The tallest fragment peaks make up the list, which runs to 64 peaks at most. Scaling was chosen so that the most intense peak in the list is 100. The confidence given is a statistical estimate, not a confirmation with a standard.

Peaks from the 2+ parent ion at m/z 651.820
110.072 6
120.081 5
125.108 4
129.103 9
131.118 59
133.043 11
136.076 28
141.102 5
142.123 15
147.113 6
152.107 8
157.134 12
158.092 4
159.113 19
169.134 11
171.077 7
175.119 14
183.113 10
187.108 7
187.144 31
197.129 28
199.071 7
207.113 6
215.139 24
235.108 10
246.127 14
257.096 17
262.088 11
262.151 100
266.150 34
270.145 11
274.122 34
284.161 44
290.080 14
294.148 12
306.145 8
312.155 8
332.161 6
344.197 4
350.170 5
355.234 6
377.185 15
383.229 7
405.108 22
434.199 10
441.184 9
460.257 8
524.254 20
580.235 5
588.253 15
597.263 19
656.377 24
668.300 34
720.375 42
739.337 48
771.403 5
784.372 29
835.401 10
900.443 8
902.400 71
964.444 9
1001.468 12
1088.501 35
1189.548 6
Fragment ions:
175.119 → y1 +R
262.151 → y2 +S
434.199 → y4 +GD
597.263 → y5 +Y
668.300 → y6 +A
739.337 → y7 +A
902.400 → y8 +Y
1001.468 → y9 +V
1088.501 → y10 +S
1189.548 → y11 +T
215.139 → b2 +LT
158.092 → y1-NH3
580.235 → y5-NH3
197.129 → b2-H2O
284.161 → b3-H2O
383.229 → b4-H2O
187.144 → a2
159.113 → int. SV-CO
187.108 → int. SV
207.113 → int. YA-CO
235.108 → int. YA
306.145 → int. YAA
332.161 → int. SVY-H2O
350.170 → int. SVY
136.076 → Imm-Y
Candidate: LTSVYAAYGDSR
Reliability: confident
Mods: none
Monoisotopic mass: 1301.6252 Da
Bonds covered: 10 of 11
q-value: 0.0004
Neutral mass: 1301.625 Da
Order taken from the database: G9-D10

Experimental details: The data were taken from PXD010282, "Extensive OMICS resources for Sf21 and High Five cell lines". The study covers Spodoptera frugiperda and Trichoplusia ni. Conditions of this sample: strain: Sf21; material: cells; extract: tryptic peptides, high pH reversed-phase prefractionated; method: MaxQuant Andromeda peak list, HCD FTMS. The enzyme used for digestion was trypsin. Fragments with a clear isotope pattern were recalculated as singly charged ions.